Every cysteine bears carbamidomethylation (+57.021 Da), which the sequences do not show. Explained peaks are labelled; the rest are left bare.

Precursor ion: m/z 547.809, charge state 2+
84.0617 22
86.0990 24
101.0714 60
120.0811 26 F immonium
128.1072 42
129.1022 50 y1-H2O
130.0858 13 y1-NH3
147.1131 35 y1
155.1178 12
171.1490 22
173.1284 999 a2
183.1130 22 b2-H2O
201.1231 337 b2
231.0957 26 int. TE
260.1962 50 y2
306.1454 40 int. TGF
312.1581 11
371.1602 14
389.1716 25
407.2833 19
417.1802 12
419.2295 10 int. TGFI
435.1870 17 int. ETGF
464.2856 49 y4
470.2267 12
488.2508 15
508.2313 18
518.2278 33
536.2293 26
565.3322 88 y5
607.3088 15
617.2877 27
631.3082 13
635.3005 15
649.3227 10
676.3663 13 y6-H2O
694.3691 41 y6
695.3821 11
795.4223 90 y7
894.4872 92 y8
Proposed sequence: TVVTETGFIK - almost certain, 99%
Modifications: none
Theoretical neutral mass: 1093.6019 Da
Intensity explained: 81%
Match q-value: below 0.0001
Organism: Streptococcus pneumoniae
Measured neutral mass: 1093.603 Da

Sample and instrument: The study's record names Streptococcus pneumoniae TIGR4 and Streptococcus pneumoniae D39. Proteins were digested with trypsin. Instrument for these spectra: Q Exactive HF.